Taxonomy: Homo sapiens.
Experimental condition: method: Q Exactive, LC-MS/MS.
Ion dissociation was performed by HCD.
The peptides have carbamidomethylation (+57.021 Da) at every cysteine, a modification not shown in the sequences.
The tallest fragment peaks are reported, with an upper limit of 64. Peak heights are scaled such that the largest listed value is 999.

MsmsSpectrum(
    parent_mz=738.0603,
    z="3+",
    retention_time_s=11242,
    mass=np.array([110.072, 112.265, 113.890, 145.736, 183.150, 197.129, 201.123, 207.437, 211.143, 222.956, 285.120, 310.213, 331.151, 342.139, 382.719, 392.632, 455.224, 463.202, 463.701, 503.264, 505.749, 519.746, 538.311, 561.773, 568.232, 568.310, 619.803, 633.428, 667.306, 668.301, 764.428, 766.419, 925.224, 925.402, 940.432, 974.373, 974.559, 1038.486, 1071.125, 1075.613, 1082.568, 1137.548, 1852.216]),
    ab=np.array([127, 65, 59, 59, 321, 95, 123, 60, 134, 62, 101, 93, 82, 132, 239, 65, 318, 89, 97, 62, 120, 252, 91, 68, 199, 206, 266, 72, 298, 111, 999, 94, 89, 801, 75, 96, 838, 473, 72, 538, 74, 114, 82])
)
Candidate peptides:
1) SDEHVVSGNLVTPLPVILGHE | 99%
Chemical formula: C98H158N26O32
Monoisotopic mass: 2211.1535 Da
Share of listed intensity explained: 83%
Bonds covered: 11 of 20
Source protein: Alcohol dehydrogenase 1C (ADH1C, P00326)
Annotation: {"285.120": "y2", "342.139": "y3", "455.224": "y4", "568.310": "y5", "764.428": "y7", "382.719": "y7++", "974.559": "y9", "1075.613": "y10", "538.311": "y10++", "568.232": "b5", "667.306": "b6", "925.402": "b9", "463.202": "b9++", "1038.486": "b10", "519.746": "b10++", "1137.548": "b11", "619.803": "b12++", "183.150": "PL-CO internal", "197.129": "PV internal", "201.123": "VT internal", "211.143": "PL internal", "310.213": "LPV internal", "633.428": "PLPVIL internal", "110.072": "Imm-H", "463.701": "b9++ 13C"}